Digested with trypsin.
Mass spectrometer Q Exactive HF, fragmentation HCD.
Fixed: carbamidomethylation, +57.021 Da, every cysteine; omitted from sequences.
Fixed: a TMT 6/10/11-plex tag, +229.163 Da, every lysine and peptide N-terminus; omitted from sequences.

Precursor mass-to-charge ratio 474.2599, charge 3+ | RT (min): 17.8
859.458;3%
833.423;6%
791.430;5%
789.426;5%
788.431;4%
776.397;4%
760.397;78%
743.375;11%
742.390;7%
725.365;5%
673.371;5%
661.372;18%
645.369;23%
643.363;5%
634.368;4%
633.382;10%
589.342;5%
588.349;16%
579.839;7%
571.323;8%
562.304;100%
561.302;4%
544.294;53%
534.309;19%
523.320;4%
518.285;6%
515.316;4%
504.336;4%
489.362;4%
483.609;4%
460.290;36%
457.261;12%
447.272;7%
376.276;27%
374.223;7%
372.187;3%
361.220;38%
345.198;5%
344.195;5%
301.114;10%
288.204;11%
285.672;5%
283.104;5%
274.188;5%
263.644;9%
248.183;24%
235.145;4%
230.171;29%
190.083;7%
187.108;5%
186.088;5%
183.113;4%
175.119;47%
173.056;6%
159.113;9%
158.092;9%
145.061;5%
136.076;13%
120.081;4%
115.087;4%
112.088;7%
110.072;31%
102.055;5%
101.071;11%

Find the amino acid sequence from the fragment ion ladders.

The precursor has m/z 474.2599 and charge 3+, which gives a neutral mass of 1419.758 Da.

For the y series, read from the C-terminus and start from water plus a proton (19.018):
y1 175.119: +156.101 = R
y2 274.188: +99.069 = V
y3 361.220: +87.032 = S
y4 460.290: +99.070 = V
y5 588.349: +128.059 = Q
y6 645.369: +57.020 = G
y7 760.397: +115.028 = possibly D
y8 859.458: +99.061 = V
The whole peptide (MH+) lies 561.31 above the last y ion, matching an unresolved gap

b ions in order from the N-terminus, measured from a proton (1.007):
b2 374.223: +373.216 = tentatively G + S, after taking off the terminal +229.16, order unknown
b4 562.304: +188.081 = tentatively G + M, or S + T, order unknown
b5 661.372: +99.068 = V
b6 776.397: +115.025 = possibly D
b7 833.423: +57.026 = G

Result: [373.216 Da][188.081 Da]V[115.025 Da]GQVSVR, incomplete where a mass is shown.

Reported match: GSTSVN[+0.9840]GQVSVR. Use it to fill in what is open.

373.216: [+229.1629]-GS, 373.216 by calculation
188.081: TS, 188.080 by calculation
115.025: N[+0.9840], 115.027 by calculation
Total: 1419.752 Da calculated, 1419.758 Da from the precursor.

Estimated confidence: 99%
Explained peaks: 562.304 -> b4 | 760.397 -> y7 | 544.294 -> b4-H2O | 175.119 -> y1 | 361.220 -> y3 | 460.290 -> y4 | 230.171 -> whole tag | 645.369 -> y6 | 534.309 -> a4 | 661.372 -> b5 | 588.349 -> y5 | 457.261 -> b3-H2O | 743.375 -> y7-NH3 | 101.071 -> immonium Q | 301.114 -> internal N[+0.9840]GQ | 633.382 -> a5 | 158.092 -> y1-NH3 | 159.113 -> internal SV-CO | 571.323 -> y5-NH3 | 112.088 -> immonium R-NH3 | 374.223 -> b2 | 447.272 -> a3 | 742.390 -> y7-H2O | 833.423 -> b7 | 173.056 -> internal N[+0.9840]G | 274.188 -> y2 | 285.672 -> y5-H2O^2 | 145.061 -> internal N[+0.9840]G-CO | 187.108 -> internal SV | 186.088 -> internal GQ | 643.363 -> b5-H2O | 344.195 -> y3-NH3 | 776.397 -> b6 | 372.187 -> y7-NH3^2 | 859.458 -> y8